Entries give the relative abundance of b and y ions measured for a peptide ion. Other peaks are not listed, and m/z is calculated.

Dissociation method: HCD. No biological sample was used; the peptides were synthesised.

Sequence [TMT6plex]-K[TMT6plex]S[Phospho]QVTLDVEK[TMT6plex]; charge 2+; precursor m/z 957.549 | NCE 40
376.276: 100 "y1"
505.318: 36 "y2"
587.428: 47 "b1"
604.387: 71 "y3"
705.394: 3 "b8++"
719.414: 17 "y4"
832.498: 9 "y5"
933.545: 15 "y6"
1032.614: 5 "y7"
1160.672: 4 "y8"

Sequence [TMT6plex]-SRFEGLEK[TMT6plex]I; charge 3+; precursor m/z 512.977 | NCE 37
132.102: 13 "y1"
237.155: 45 "b2++"
310.690: 8 "b3++"
375.211: 78 "b4++"
403.722: 18 "b5++"
460.264: 27 "b6++"
473.303: 6 "b2"
489.360: 100 "y2"
524.785: 56 "b7++"
610.864: 14 "y8++"
618.402: 100 "y3"
731.486: 20 "y4"
749.414: 10 "b4"
788.508: 49 "y5"
806.436: 5 "b5"
917.551: 13 "y6"
919.520: 8 "b6"
1048.562: 15 "b7"
1064.619: 8 "y7"

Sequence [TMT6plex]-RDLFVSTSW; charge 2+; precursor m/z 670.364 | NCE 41
205.097: 100 "y1"
292.129: 62 "y2"
381.229: 58 "b4++"
386.271: 21 "b1"
430.763: 36 "b5++"
474.279: 32 "b6++"
501.298: 39 "b2"
568.319: 8 "b8++"
614.382: 24 "b3"
761.451: 80 "b4"
860.519: 25 "b5"
947.551: 15 "b6"
1048.599: 5 "b7"

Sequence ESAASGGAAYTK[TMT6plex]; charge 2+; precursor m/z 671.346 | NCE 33
217.082: 7 "b2"
288.119: 27 "b3"
359.156: 10 "b4"
376.276: 38 "y1"
446.188: 5 "b5"
477.323: 71 "y2"
503.210: 5 "b6"
631.268: 8 "b8"
640.387: 100 "y3"
711.424: 95 "y4"
782.461: 30 "y5"
839.482: 38 "y6"
896.504: 76 "y7"
983.536: 75 "y8"
1054.573: 15 "y9"

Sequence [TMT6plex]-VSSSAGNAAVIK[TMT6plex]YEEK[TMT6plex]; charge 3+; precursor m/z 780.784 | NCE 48
329.239: 100 "b1"
376.276: 69 "y1"
416.271: 49 "b2"
503.303: 35 "b3"
505.318: 35 "y2"
577.845: 4 "y5++"
590.335: 44 "b4"
634.361: 18 "y3"
661.372: 26 "b5"
718.393: 45 "b6"
797.424: 25 "y4"
832.436: 55 "b7"
903.473: 35 "b8"
974.510: 27 "b9"
1073.579: 9 "b10"
1154.682: 4 "y5"
1186.663: 3 "b11"

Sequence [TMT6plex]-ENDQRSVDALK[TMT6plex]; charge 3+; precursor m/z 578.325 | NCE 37
359.213: 6 "b1"
376.276: 18 "y1"
436.725: 8 "b5++"
473.256: 6 "b2"
480.241: 2 "b6++"
489.360: 10 "y2"
509.316: 2 "y7++"
529.775: 1 "b7++"
560.397: 37 "y3"
573.346: 100 "y8++"
587.289: 44 "b8++"
588.283: 91 "b3"
622.807: 3 "b9++"
630.859: 1 "y9++"
675.424: 16 "y4"
679.349: 4 "b10++"
687.881: 6 "y10++"
716.341: 5 "b4"
774.492: 4 "y5"
861.524: 10 "y6"
1173.570: 2 "b8"

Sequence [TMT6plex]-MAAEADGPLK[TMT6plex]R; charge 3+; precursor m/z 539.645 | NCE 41
175.119: 17 "y1"
361.211: 12 "b1"
371.760: 4 "y4++"
400.271: 100 "y5++"
432.248: 14 "b2"
457.785: 1 "y6++"
493.303: 7 "y7++"
503.285: 18 "b3"
557.825: 2 "y8++"
593.343: 5 "y9++"
628.862: 8 "y10++"
632.328: 26 "b4"
703.365: 8 "b5"
721.908: 5 "b10++"
799.535: 12 "y5"
818.392: 38 "b6"
875.413: 10 "b7"
914.562: 2 "y6"
985.599: 2 "y7"
1085.550: 1 "b9"
1114.642: 2 "y8"
1185.679: 2 "y9"
1256.716: 2 "y10"

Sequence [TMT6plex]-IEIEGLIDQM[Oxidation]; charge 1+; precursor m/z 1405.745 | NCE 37
166.053: 1 "y1"
294.112: 1 "y2"
343.254: 30 "b1"
409.139: 2 "y3"
472.297: 100 "b2"
585.381: 37 "b3"
714.424: 57 "b4"
771.445: 92 "b5"
884.529: 54 "b6"
997.613: 17 "b7"
1112.640: 38 "b8"
1240.699: 3 "b9"

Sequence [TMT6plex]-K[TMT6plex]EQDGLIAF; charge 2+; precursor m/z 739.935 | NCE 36
166.086: 6 "y1"
237.123: 5 "y2"
480.282: 53 "b4++"
508.792: 65 "b5++"
565.335: 100 "b6++"
587.428: 3 "b1"
621.877: 41 "b7++"
657.395: 14 "b8++"
716.471: 2 "b2"
844.529: 1 "b3"
959.556: 6 "b4"
1016.578: 9 "b5"
1129.662: 10 "b6"
1242.746: 2 "b7"

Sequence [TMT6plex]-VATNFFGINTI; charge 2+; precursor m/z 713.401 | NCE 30
132.102: 2 "y1"
233.150: 25 "y2"
329.239: 6 "b1"
347.193: 11 "y3"
400.276: 8 "b2"
501.323: 7 "b3"
517.298: 1 "y5"
615.366: 29 "b4"
664.366: 1 "y6"
762.435: 63 "b5"
909.503: 44 "b6"
966.525: 100 "b7"
1079.609: 57 "b8"
1193.652: 14 "b9"

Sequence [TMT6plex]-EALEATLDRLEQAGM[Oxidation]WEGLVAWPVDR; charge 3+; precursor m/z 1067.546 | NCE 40
175.119: 100 "y1"
290.146: 5 "y2"
359.213: 46 "b1"
389.214: 2 "y3"
430.250: 34 "b2"
486.267: 37 "y4"
543.334: 22 "b3"
614.840: 8 "b9++"
672.377: 38 "b4"
735.904: 11 "b11++"
743.414: 32 "b5"
799.933: 7 "b12++"
835.452: 5 "b13++"
842.452: 8 "y7"
844.461: 21 "b6"
863.962: 11 "b14++"
937.480: 3 "b15++"
955.536: 3 "y8"
957.545: 7 "b7"
1012.557: 27 "y9"
1072.572: 18 "b8"
1123.552: 5 "b18++"
1141.600: 9 "y10"
1327.679: 7 "y11"
1329.653: 3 "y23++"

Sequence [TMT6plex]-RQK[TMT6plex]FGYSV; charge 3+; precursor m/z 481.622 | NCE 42
118.086: 67 "y1"
193.639: 26 "b1++"
205.118: 100 "y2"
257.669: 7 "b2++"
386.271: 42 "b1"
436.298: 12 "b3++"
509.832: 14 "b4++"
514.330: 40 "b2"
538.342: 47 "b5++"
619.874: 9 "b6++"
929.529: 7 "y6"
1057.588: 7 "y7"

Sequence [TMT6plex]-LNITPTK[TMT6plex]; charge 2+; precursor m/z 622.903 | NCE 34
343.254: 38 "b1"
376.276: 30 "y1"
457.297: 61 "b2"
477.323: 7 "y2"
570.381: 36 "b3"
574.376: 100 "y3"
671.429: 46 "b4"
675.424: 42 "y4"
788.508: 10 "y5"
869.529: 4 "b6"
902.551: 22 "y6"